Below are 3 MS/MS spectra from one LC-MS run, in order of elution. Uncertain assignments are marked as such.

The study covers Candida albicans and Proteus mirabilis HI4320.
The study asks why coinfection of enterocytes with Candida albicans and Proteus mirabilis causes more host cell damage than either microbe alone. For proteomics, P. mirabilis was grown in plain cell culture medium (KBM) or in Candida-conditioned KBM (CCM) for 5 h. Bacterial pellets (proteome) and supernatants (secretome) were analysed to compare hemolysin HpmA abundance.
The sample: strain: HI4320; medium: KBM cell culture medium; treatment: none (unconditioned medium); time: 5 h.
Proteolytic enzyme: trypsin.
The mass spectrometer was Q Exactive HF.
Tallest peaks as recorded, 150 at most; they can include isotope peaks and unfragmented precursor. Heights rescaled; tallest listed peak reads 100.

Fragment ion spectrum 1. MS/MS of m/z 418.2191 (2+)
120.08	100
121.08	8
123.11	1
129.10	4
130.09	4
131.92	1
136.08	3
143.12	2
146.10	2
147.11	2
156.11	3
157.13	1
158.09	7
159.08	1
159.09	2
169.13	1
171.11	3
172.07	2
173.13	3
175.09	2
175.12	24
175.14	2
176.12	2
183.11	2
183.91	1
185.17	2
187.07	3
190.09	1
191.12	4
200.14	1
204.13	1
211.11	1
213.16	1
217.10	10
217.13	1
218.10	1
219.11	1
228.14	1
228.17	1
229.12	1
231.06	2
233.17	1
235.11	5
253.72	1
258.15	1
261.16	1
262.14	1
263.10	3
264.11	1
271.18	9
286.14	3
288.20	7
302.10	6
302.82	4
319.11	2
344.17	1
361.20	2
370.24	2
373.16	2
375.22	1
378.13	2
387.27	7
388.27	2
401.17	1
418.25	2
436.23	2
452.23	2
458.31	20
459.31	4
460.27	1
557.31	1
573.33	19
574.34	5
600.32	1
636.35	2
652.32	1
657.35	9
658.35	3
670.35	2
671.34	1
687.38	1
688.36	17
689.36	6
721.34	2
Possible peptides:
* FN[Deamidated]DAVLR	99%
Modified residues: deamidation on N2
Formula: C37H58N10O12
Theoretical neutral mass: 834.4236 Da
Precursor error: +0.1 ppm
Explained intensity: 73%
Bond coverage: 6 of 6
From protein: Small ribosomal subunit protein bS6 (rpsF, B4F275)
Residues: 80-86
Interpreted peaks: imm(F) = 120.08; imm(F) isotope = 121.08; int(AV-CO) = 143.12; y1-NH3 = 158.09; int(DA-CO) = 159.08; int(AV) = 171.11; y1 = 175.12; y1 isotope = 176.12; int(VL-CO) = 185.17; int(DA) = 187.07; int(VL) = 213.16; int(N[Deamidated]D) = 231.06; a2 = 235.11; b2 = 263.10; b2 isotope = 264.11; y2-NH3 = 271.18; int(DAV) = 286.14; y2 = 288.20; int(N[Deamidated]DA) = 302.10; y3-NH3 = 370.24; b3 = 378.13; y3 = 387.27; y3 isotope = 388.27; y4 = 458.31; y4 isotope = 459.31; y5 = 573.33; y5 isotope = 574.34; y6-H2O = 670.35; y6 = 688.36; y6 isotope = 689.36

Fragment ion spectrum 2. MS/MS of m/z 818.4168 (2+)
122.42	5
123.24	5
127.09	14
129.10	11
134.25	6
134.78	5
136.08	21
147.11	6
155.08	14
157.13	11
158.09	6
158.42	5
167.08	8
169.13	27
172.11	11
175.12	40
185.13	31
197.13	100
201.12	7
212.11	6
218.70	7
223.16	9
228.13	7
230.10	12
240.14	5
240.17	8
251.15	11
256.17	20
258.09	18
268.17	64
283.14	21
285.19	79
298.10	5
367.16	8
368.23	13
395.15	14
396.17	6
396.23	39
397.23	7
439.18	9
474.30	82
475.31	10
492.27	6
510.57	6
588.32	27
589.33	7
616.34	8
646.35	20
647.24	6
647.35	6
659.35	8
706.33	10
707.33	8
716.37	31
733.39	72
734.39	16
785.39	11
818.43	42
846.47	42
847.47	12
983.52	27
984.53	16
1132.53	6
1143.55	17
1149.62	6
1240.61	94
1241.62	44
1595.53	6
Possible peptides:
* [Delta:H(2)C(2)]-LGAQPC[Carbamidomethyl]HLSGDSLVR	90%
Modified residues: an acetaldehyde adduct on the N-terminus and carbamidomethylation on C6
Theoretical neutral mass: 1634.8199 Da
Precursor error: -0.5 ppm
Explained intensity: 60%
Bond coverage: 11 of 14
From protein: CTP synthase (pyrG, B4EUF6)
Residues: 441-455
Interpreted peaks: y1-NH3 = 158.09; a2 = 169.13; y1 = 175.12; b2 = 197.13; int(LS) = 201.12; int(HL-CO) = 223.16; int(PC[Carbamidomethyl]-CO) = 230.10; a3 = 240.17; int(HL) = 251.15; int(PC[Carbamidomethyl]) = 258.09; b3 = 268.17; int(C[Carbamidomethyl]H) = 298.10; a4 = 368.23; int(PC[Carbamidomethyl]H) = 395.15; b4 = 396.23; b4 isotope = 397.23; y4 = 474.30; y4 isotope = 475.31; y9²⁺ = 492.27; y5 = 589.33; y6 = 646.35; y7 = 733.39; y7 isotope = 734.39; y8 = 846.47; y8 isotope = 847.47; y9 = 983.52; y9 isotope = 984.53; y10 = 1143.55; y11 = 1240.61

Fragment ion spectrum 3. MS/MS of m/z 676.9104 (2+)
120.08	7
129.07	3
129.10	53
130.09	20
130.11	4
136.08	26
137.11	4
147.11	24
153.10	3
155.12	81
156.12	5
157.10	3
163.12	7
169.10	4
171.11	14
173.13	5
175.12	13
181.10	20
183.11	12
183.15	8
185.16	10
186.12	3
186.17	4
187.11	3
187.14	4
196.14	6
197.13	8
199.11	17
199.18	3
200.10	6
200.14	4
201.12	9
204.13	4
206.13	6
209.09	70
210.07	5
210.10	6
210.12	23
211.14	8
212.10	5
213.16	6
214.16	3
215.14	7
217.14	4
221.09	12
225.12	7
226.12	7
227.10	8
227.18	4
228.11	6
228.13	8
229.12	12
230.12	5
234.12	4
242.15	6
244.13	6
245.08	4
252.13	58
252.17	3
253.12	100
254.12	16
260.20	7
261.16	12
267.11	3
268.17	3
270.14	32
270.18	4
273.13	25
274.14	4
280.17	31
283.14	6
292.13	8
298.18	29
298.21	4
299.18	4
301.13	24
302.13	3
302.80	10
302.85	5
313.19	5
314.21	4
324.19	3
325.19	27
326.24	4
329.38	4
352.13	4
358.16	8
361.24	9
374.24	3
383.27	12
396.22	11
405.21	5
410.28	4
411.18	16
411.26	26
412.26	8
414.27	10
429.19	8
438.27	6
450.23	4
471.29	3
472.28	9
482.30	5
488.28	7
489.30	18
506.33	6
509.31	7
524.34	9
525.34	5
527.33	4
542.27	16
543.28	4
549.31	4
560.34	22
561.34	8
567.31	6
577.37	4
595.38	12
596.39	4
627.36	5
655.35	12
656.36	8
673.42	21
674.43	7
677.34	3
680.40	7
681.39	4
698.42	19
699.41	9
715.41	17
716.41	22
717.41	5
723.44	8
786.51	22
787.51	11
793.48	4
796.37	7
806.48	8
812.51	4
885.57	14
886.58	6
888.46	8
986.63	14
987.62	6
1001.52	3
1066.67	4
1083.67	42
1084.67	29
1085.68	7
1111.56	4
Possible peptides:
* [Delta:H(2)C(2)]-DKPTVILAQTIK	80%
Interpreted peaks: y1-H2O = 129.10; y1-NH3 = 130.09; y1-H2O isotope = 130.11; y1 = 147.11; a2 = 242.15; b2-H2O = 252.13; b2-NH3 = 253.12; b2-NH3 isotope = 254.12; y2 = 260.20; b2 = 270.14; int(PTV-H2O) = 280.17; int(PTV) = 298.18; int(ILA) = 298.21; int(PTV) isotope = 299.18; int(LAQ) = 313.19; int(TVI) = 314.21; int(VIL) = 326.24; y3 = 361.24; int(PTVI) = 411.26; int(PTVI) isotope = 412.26; b4-H2O = 450.23; y4-H2O = 471.29; y4-NH3 = 472.28; b9-NH3²⁺ = 488.28; y4 = 489.30; int(PTVIL) = 524.34; int(PTVIL) isotope = 525.34; b5-H2O = 549.31; y5 = 560.34; y5 isotope = 561.34; b5 = 567.31; int(PTVILA) = 595.38; int(PTVILA) isotope = 596.39; y6 = 673.42; y6 isotope = 674.43; b6 = 680.40; y7 = 786.51; y7 isotope = 787.51; b7 = 793.48; y8 = 885.57; y8 isotope = 886.58; y9 = 986.63; y9 isotope = 987.62; y10 = 1083.67; y10 isotope = 1084.67; y10 2nd isotope = 1085.68